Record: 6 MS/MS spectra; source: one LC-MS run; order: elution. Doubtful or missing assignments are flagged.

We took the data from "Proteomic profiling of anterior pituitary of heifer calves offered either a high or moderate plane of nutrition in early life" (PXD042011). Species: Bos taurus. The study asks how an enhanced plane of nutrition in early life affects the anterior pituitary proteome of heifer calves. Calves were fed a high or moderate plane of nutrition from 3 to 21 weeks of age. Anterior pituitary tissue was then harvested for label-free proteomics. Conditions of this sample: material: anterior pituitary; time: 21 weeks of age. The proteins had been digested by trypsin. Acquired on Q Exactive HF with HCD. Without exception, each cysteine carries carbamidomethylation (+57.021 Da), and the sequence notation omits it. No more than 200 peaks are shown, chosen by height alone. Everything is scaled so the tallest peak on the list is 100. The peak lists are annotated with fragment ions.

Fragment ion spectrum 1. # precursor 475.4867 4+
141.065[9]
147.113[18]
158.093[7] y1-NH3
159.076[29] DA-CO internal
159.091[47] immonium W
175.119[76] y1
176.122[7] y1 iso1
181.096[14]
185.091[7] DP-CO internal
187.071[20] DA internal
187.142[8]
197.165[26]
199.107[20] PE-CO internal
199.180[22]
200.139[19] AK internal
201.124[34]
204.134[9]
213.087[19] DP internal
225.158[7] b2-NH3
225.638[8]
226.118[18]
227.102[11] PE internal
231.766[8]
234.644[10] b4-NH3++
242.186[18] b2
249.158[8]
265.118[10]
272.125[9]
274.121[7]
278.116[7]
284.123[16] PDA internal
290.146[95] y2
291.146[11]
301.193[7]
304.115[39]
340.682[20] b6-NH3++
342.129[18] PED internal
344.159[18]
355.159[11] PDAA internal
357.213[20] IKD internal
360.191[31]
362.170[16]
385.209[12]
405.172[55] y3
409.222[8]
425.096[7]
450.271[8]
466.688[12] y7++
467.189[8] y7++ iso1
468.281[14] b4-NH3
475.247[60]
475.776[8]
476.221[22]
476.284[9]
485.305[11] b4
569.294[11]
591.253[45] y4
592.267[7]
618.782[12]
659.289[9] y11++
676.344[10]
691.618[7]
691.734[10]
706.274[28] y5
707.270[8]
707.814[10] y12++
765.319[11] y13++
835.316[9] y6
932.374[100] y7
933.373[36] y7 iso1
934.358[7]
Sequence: KIKDPDAAKPEDWDDR
Estimated probability: 0.99
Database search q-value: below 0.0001
Protein match: Calreticulin (CALR, P52193)
Neutral mass: 1897.918 Da

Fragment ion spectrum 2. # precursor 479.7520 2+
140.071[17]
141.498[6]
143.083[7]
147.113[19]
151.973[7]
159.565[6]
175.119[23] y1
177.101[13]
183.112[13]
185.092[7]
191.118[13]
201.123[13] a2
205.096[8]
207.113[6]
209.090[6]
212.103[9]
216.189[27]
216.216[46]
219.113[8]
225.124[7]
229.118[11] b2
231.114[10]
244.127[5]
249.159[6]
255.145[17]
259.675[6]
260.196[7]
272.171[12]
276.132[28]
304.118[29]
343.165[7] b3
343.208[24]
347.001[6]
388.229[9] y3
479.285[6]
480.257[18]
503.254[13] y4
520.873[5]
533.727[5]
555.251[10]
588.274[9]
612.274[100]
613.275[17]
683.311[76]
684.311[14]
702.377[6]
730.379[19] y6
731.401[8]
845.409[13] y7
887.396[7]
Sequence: IDNLDVNR
Estimated probability: 0.85
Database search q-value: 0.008
Protein match: PC4 and SFRS1-interacting protein (PSIP1, Q8MJG1)
Neutral mass: 957.489 Da

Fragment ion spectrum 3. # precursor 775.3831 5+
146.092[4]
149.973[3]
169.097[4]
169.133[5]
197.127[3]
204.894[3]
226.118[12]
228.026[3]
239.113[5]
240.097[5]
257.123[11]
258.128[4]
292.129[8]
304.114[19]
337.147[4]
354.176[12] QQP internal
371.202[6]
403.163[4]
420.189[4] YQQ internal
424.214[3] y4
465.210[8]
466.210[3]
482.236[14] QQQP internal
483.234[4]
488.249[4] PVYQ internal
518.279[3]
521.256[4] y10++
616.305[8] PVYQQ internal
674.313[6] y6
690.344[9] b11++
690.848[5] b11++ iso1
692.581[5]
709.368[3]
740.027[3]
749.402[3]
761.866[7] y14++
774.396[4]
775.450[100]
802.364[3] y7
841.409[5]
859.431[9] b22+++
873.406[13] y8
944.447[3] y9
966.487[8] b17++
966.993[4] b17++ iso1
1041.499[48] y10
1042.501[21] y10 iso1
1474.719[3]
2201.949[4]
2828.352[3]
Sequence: RPQEQQQPHHIPASTPVYQQPQQQPAAQSYGGYK
Estimated probability: 0.90
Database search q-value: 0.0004
Protein match: LIM and SH3 domain protein 1 (LASP1, Q3B7M5)
Neutral mass: 3871.879 Da

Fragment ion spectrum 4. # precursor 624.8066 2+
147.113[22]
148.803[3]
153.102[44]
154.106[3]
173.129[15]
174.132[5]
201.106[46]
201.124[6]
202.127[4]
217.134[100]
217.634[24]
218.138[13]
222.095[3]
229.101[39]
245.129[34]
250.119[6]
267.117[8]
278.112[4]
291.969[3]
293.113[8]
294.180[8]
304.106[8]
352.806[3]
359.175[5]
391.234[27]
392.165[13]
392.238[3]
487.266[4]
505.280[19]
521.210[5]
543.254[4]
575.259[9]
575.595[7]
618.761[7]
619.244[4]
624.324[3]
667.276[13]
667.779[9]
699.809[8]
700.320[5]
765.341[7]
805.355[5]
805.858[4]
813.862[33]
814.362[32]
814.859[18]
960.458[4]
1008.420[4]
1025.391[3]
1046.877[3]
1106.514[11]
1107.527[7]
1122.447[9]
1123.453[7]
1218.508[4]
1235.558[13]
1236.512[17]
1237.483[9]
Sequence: unidentified
Neutral mass: 1247.599 Da

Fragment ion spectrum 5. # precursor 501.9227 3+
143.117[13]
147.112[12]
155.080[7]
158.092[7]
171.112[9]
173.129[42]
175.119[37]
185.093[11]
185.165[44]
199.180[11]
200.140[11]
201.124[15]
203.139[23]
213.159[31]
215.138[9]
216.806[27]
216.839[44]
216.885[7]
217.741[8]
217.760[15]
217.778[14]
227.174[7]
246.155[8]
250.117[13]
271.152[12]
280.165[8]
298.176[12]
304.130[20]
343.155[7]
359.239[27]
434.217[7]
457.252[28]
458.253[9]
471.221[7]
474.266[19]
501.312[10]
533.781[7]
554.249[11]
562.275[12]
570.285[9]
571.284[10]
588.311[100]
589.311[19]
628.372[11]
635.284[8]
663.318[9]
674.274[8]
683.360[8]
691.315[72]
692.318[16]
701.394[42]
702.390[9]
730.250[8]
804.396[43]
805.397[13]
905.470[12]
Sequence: no peptide assigned
Neutral mass: 1502.746 Da
Seems to contain ions of: NRYQELINDIAR (3+, m/z 502.27): y1 175.119; y2 246.155; b2 271.152; y3 359.239; b3 434.217; y4 474.266; b4 562.275; y5 588.311; b5 691.315; y6 701.394; b6 804.396

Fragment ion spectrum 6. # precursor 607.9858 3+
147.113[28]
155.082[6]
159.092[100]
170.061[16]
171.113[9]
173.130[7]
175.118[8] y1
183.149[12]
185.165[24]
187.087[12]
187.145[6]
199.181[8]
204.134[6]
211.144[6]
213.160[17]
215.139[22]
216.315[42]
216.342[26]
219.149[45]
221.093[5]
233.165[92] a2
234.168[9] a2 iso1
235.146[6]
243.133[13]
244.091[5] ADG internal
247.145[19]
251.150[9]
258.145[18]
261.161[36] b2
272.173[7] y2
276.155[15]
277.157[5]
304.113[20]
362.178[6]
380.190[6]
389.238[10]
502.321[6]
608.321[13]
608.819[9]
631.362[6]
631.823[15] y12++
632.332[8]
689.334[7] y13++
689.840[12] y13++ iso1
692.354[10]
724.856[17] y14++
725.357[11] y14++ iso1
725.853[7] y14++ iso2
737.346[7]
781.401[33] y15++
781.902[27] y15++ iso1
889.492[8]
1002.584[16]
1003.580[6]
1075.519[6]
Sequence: FILADGATQGMAAFRPR
Estimated probability: 0.90
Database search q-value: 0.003
Protein match: Dystonin (DST, A0AAA9SCC2)
Neutral mass: 1820.936 Da